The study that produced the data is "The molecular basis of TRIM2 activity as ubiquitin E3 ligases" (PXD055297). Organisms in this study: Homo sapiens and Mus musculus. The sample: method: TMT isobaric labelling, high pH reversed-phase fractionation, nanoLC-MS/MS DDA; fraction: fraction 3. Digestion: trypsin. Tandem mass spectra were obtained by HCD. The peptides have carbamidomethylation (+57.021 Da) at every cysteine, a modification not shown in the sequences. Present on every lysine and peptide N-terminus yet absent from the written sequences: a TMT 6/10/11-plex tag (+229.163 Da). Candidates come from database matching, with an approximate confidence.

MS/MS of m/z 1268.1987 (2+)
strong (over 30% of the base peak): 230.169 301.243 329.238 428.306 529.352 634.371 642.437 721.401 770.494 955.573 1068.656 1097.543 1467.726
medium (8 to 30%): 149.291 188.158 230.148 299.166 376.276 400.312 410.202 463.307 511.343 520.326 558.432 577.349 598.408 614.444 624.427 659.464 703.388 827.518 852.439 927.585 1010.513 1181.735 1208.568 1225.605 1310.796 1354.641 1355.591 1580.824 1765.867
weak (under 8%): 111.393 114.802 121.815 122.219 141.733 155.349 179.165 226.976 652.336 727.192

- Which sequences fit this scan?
  VVTLQGQIIEQSGTMSGGGSK
Match confidence: 99%

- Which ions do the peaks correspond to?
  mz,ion
376.276,y1
463.307,y2
520.326,y3
577.349,y4
634.371,y5
721.401,y6
852.439,y7
1010.513,y9
1097.543,y10
1225.605,y11
1354.641,y12
1467.726,y13
329.238,b1
428.306,b2
529.352,b3
642.437,b4
770.494,b5
827.518,b6
955.573,b7
1068.656,b8
1181.735,b9
703.388,y6-H2O
1208.568,y11-NH3
511.343,b3-H2O
624.427,b4-H2O
301.243,a1
400.312,a2
614.444,a4
927.585,a7
230.169,whole tag

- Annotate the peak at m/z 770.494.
  That peak, m/z 770.494, is b5: the first 5 residues (VVTLQ), charge 1+.